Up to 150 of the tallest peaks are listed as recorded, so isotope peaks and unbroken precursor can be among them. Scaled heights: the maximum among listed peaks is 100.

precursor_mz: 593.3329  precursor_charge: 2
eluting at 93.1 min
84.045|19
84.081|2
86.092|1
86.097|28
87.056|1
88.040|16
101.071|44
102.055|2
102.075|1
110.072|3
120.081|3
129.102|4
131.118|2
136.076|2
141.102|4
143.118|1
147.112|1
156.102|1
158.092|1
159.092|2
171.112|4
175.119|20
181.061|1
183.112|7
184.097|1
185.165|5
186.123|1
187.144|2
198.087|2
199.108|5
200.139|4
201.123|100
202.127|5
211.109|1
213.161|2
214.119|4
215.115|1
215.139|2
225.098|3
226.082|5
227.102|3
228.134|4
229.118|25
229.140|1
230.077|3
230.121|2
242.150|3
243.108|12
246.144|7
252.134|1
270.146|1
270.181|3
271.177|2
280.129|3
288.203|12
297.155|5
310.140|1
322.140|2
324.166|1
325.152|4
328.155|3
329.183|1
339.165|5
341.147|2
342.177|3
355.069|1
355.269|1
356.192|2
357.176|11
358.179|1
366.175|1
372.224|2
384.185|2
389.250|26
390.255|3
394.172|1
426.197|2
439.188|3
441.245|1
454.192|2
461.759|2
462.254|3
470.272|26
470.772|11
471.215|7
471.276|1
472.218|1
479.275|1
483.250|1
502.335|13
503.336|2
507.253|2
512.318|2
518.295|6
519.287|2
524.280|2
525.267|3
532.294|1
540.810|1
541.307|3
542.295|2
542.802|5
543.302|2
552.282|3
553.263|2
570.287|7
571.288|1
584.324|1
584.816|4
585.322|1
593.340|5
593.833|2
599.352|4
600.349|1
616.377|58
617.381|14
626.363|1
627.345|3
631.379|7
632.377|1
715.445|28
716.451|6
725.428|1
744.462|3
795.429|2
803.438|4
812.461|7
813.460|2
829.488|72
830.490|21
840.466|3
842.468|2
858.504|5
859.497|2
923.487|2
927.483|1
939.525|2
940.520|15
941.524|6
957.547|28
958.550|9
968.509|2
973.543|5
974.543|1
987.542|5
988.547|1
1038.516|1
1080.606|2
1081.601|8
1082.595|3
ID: DLQNVNITLR
Confidence: 0.99
Could also be: none
Error: -0.1 ppm
Bond coverage: 8 of 9
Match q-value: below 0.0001
Order taken from the database: D1-L2
Fragment matches: imm. Q-17 = 84.045, imm. L/I = 86.097, imm. N = 87.056, a1 = 88.040, imm. Q = 101.071, imm. Q M+1 = 102.075, y1-17 = 158.092, y1 = 175.119, internal NV-28 = 186.123, internal IT-28 = 187.144, internal NI-28 = 200.139, a2 = 201.123, a2 M+1 = 202.127, b2-18 = 211.109, internal NV = 214.119, internal QN-28 = 215.115, internal IT = 215.139, internal NI = 228.134, b2 = 229.118, b2 M+1 = 230.121, internal LQ = 242.150, internal QN = 243.108, y2-17 = 271.177, y2 = 288.203, a3 = 329.183, b3-18 = 339.165, internal QNV = 342.177, internal LQN = 356.192, b3 = 357.176, b3 M+1 = 358.179, y3-17 = 372.224, y3 = 389.250, y3 M+1 = 390.255, internal NVNI = 441.245, b4-17 = 454.192, y8-18^2+ = 470.272, y8-18^2+ M+1 = 470.772, b4 = 471.215, y8-18^2+ M+2 = 471.276, b4 M+1 = 472.218, y8^2+ = 479.275, y4 = 502.335, y4 M+1 = 503.336, a5 = 542.295, b5-18 = 552.282, b5-17 = 553.263, b5 = 570.287, b5 M+1 = 571.288, precursor-18^2+ = 584.324, precursor-17^2+ = 584.816, precursor-17^2+ M+1 = 585.322, y5-17 = 599.352, y5 = 616.377, y5 M+1 = 617.381, y6 = 715.445, y6 M+1 = 716.451, y7-17 = 812.461, y7-17 M+1 = 813.460, y7 = 829.488, y7 M+1 = 830.490, y8-17 = 940.520, y8-17 M+1 = 941.524, y8 = 957.547, y8 M+1 = 958.550

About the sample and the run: Organisms in this study: Homo sapiens and Mus musculus. Digestion: trypsin. The peptides were measured on Q Exactive.